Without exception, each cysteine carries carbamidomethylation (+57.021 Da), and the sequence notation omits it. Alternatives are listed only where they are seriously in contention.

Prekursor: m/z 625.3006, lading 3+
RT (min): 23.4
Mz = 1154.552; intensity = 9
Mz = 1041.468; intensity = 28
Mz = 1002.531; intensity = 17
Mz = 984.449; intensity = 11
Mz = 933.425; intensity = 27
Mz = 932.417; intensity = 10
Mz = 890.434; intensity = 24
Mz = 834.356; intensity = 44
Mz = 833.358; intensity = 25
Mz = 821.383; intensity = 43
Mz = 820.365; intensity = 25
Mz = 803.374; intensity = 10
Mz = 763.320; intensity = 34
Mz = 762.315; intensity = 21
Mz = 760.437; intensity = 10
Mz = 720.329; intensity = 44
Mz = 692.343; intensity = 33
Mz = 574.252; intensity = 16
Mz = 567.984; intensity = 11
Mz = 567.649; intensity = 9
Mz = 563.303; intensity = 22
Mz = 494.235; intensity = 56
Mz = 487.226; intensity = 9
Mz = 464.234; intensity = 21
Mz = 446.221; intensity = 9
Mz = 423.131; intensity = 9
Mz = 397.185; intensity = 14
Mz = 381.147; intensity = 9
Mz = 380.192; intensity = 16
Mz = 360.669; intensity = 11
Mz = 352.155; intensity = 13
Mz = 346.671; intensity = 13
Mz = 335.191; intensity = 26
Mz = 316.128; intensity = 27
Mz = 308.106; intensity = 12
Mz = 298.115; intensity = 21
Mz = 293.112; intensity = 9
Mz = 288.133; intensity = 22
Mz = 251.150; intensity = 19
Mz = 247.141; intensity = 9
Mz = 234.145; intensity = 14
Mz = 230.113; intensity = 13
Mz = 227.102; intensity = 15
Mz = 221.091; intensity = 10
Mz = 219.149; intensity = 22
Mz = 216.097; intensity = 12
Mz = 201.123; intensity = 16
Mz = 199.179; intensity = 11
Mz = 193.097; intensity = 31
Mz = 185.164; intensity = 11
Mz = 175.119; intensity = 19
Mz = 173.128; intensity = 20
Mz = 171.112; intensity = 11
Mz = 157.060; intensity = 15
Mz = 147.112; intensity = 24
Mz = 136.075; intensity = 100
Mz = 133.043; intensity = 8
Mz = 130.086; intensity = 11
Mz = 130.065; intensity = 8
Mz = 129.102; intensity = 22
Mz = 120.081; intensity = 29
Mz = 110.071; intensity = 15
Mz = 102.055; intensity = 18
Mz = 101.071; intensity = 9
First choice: IHENPELGYEEVETSK (confidence 99%)
Theoretical neutral mass: 1872.8741 Da; Mass error: +3.1 ppm; Intensity explained: 55%; Bond coverage: 13 of 15; Observed mass: 1872.880 Da; Residues the ladder does not order: I1-H2, P5-E6
Explained peaks: y1 (147.112) | y2 (234.145) | y3 (335.191) | y4 (464.234) | y5 (563.303) | y6 (692.343) | y6^2 (346.671) | y7 (821.383) | y8 (984.449) | y9 (1041.468) | y10 (1154.552) | b2 (251.150) | b3 (380.192) | b4 (494.235) | b6 (720.329) | b6^2 (360.669) | b8 (890.434) | y1-H2O (129.102) | y1-NH3 (130.086) | y4-H2O (446.221) | y7-H2O (803.374) | b6-NH3^2 (352.155) | LG internal (171.112) | GY-CO internal (193.097) | GY internal (221.091) | PE internal (227.102) | YE internal (293.112) | HEN internal (381.147) | imm E (102.055) | imm H (110.071) | imm Y (136.075)

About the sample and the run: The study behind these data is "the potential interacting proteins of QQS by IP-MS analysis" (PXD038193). The material is from Arabidopsis thaliana. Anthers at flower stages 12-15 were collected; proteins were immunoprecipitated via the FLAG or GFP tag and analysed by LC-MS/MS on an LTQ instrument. The peptides result from digestion with trypsin. Instrument: LTQ, HCD.